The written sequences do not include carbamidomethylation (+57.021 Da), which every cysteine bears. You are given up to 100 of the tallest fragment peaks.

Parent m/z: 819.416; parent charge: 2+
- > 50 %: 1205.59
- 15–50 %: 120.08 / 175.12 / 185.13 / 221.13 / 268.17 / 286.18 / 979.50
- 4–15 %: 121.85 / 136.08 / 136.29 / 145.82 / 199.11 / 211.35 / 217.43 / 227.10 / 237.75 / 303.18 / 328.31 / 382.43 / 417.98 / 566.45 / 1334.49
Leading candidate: IATFPENANYTIQR
Posterior probability: 90%
Elemental formula: C73H112N20O23
Protein match: DNA gyrase subunit B (SEB0035, Q8GIT7)
Protein positions: 564-577
Observed mass: 1636.817 Da
Peak annotations:
175.12,y(1)
979.50,y(8)
1205.59,y(10)
185.13,b(2)
286.18,b(3)
268.17,b(3)-18
199.11,internal PE-28
227.10,internal PE
120.08,imm(F)
136.08,imm(Y)

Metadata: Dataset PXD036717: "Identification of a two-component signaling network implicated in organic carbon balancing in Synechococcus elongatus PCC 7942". Sample organism: Synechococcus elongatus PCC 7942 = FACHB-805. The sample: strain: PCC 7942; material: cells; genotype: sucrose export strain (CscB-SPS); extract: streptavidin-enriched biotinylated proteins; comparison: NblS-APEX2 bait versus parent strain without fusion. The proteins were cleaved with trypsin. Acquisition instrument: Q Exactive. Peaks come from MaxQuant's processed lists, in which most multiply charged fragments are given as 1+.